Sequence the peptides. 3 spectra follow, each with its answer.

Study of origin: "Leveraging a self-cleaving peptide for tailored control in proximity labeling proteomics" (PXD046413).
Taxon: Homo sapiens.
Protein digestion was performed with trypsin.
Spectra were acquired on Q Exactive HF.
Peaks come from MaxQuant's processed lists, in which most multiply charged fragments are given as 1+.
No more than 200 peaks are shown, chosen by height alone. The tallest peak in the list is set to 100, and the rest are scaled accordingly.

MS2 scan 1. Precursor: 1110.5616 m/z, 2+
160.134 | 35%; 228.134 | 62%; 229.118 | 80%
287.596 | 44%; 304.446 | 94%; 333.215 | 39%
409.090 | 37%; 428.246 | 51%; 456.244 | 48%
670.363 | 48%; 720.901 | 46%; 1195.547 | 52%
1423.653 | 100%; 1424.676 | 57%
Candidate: DLLGGLEVDLDSLTTTEDSVK (very likely)
Taxon: Homo sapiens
Fragment assignments:
228.134 → int(LGG)
229.118 → b(2)
333.215 → y(3)
428.246 → a(5)
456.244 → b(5)
1195.547 → y(11)
1423.653 → y(13)

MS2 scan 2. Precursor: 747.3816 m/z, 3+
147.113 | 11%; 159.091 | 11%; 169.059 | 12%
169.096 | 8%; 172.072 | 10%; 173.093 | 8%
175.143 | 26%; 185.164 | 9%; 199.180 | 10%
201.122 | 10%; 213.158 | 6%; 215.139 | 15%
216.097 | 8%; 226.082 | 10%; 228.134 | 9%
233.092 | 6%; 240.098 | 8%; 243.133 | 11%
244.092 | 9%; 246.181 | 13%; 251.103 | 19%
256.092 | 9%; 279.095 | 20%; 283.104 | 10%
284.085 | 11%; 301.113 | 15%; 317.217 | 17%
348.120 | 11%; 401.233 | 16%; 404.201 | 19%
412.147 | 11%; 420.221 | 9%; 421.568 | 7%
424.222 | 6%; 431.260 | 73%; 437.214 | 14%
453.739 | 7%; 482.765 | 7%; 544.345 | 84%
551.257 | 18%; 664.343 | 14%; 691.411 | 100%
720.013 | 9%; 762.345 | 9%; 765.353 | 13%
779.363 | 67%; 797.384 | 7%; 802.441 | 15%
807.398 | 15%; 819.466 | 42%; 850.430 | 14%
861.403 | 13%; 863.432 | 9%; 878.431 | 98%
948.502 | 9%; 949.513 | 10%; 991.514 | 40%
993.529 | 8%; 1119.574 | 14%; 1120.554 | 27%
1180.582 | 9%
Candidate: TVLTGTKDTVC[+71.0371]SGVTGAM[+15.9949]NVAK (very likely)
Taxon: Homo sapiens
Fragment assignments:
147.113 → y(1)
201.122 → b(2)
317.217 → y(3)
404.201 → y(8) 2+
431.260 → y(4)
453.739 → y(9) 2+
807.398 → y(8)

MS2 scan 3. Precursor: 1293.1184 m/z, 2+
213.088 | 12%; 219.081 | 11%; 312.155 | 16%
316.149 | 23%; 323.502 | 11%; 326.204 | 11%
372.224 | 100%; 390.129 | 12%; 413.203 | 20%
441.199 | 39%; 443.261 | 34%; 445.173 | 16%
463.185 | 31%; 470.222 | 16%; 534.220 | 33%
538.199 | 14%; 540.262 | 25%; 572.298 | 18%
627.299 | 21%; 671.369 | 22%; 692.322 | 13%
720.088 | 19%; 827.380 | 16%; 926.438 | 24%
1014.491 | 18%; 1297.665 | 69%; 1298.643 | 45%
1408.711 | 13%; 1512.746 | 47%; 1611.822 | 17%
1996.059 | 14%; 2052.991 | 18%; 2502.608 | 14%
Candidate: TDVM(ox)APDVEVSQPSVEVDVEAPGAK (very likely)
Taxon: Homo sapiens
Fragment assignments:
213.088 → int(PD)
219.081 → int(M(ox)A)
312.155 → int(PDV)
316.149 → b(3)
372.224 → y(4)
413.203 → int(PSVE)
441.199 → int(PDVE)
443.261 → y(5)
445.173 → b(4)-H2O
463.185 → b(4)
470.222 → b(5)-CH4SO
534.220 → b(5)
540.262 → int(PDVEV)
572.298 → y(6)
627.299 → int(PDVEVS)
671.369 → y(7)
1297.665 → y(13)
1512.746 → y(15)
1611.822 → y(16)